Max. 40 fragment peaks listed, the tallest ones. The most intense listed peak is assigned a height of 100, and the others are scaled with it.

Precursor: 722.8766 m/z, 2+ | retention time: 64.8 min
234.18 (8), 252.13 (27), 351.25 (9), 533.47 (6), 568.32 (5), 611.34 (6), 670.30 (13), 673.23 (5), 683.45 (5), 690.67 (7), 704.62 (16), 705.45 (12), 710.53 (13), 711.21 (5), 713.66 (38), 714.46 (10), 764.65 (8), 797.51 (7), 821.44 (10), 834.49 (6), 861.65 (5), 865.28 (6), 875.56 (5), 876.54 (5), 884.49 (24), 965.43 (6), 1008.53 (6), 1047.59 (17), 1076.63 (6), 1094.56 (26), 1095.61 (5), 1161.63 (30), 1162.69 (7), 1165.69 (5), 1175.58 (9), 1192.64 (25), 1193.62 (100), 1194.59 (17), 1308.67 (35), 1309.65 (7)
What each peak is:
252.13  y2
351.25  y3
611.34  y5
710.53  y6
797.51  y7
884.49  y8
1047.59  y9
1161.63  y10
1308.67  y11
834.49  b7
965.43  b8
1094.56  b9
1193.62  b10
234.18  y2-H2O
1076.63  b9-H2O
1175.58  b10-H2O
533.47  a4
1165.69  a10
713.66  precursor-H2O++
1095.61  b9 iso1
1162.69  y10 iso1
1194.59  b10 iso1
1309.65  y11 iso1
Hits:
1) K(+8.01)FNYSSVMEVPK(+8.01) - 99%
PTMs: a heavy SILAC label on K1 and a heavy SILAC label on K12
Monoisotopic mass: 1443.7403 Da
Precursor error: -1.1 ppm
Protein match: Large ribosomal subunit protein uL5 (rplE, A6QJ80)
Protein positions: 19-30
Observed mass: 1443.739 Da
Order taken from the database: P11-K12

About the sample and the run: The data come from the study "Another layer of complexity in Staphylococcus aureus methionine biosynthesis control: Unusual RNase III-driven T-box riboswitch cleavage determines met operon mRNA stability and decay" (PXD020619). Origin (species): Staphylococcus aureus subsp. aureus str. Newman. Digestion was done with trypsin. For these spectra the fragmentation method was CID. Fragments were measured at unit resolution, so match them within 0.5 m/z.